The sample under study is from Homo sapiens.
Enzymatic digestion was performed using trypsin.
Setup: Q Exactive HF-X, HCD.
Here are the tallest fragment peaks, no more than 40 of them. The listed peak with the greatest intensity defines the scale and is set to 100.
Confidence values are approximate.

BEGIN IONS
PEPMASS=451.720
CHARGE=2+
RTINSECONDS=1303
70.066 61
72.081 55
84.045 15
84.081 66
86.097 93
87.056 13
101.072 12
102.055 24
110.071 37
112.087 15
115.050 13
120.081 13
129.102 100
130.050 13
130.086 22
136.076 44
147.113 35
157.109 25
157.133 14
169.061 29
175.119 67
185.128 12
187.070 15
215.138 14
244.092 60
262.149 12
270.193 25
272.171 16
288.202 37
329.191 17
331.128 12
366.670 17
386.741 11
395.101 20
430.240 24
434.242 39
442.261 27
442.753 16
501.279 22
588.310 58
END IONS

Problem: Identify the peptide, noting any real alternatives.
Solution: (+42.01)-SGGASATGPR (0.99)

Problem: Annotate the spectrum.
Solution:
m/z 175.119: y1
m/z 272.171: y2
m/z 329.191: y3
m/z 430.240: y4
m/z 501.279: y5
m/z 588.310: y6
m/z 130.050: b1
m/z 187.070: b2
m/z 244.092: b3
m/z 157.109: y1-H2O
m/z 169.061: b2-H2O
m/z 102.055: a1
m/z 70.066: imm(P)
m/z 112.087: imm(R-NH3)

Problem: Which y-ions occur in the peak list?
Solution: y1, y2, y3, y4, y5 and y6.

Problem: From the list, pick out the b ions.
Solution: b1, b2 and b3.

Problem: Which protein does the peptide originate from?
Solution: Ubiquitin carboxyl-terminal hydrolase 19 (USP19, O94966), residues 2 to 11.